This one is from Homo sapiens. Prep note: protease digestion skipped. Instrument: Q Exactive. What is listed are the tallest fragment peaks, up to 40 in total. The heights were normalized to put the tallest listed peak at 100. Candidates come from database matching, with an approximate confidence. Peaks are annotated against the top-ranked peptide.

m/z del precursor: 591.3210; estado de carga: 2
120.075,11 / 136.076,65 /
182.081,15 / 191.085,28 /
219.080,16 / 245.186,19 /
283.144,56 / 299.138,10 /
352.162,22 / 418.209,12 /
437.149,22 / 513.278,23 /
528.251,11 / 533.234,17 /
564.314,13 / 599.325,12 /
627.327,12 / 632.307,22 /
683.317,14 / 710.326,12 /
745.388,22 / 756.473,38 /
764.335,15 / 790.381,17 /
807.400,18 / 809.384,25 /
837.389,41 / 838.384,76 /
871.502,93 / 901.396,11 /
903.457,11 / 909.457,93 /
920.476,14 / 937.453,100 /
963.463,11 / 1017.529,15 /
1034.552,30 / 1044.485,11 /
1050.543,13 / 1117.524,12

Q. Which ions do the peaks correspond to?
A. 245.186 y2+ +LL | 756.473 y6+ | 871.502 y7+ +D | 710.326 b5+ | 838.384 b6+ +Q | 937.453 b7+ +V | 1050.543 b8+ +L | 1017.529 y8-NH3+ | 283.144 a2+ | 909.457 a7+ | 528.251 internal-DQRQ | 136.076 imm(Y)

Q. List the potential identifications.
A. FYDQRQVLL (99%)